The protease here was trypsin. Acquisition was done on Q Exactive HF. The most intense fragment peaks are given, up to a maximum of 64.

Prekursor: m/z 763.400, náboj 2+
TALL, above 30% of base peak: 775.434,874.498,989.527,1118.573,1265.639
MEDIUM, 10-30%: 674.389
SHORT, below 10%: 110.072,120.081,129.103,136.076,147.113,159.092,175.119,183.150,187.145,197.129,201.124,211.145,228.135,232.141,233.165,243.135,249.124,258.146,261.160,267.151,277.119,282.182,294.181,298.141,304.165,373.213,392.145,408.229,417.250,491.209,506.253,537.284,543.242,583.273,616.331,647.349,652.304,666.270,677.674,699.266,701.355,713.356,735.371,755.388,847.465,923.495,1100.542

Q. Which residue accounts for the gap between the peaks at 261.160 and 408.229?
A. Spacing 147.069 -> phenylalanine (F), residue mass 147.068.

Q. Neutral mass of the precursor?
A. Multiplying (m/z − 1.00728) by 2 gives a neutral mass of 1524.785 Da.

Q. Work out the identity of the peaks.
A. 175.119 y1; 304.165 y2; 417.250 y3; 674.389 y6; 775.434 y7; 874.498 y8; 989.527 y9; 1118.573 y10; 1265.639 y11; 261.160 b2; 408.229 b3; 652.304 b5; 233.165 a2; 201.124 int. VT; 243.135 int. LE; 249.124 int. FE-CO; 258.146 int. VTG; 277.119 int. FE; 392.145 int. FED; 120.081 F immonium

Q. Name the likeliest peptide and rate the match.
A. {"LFFEDVTGSLLER": "99%"}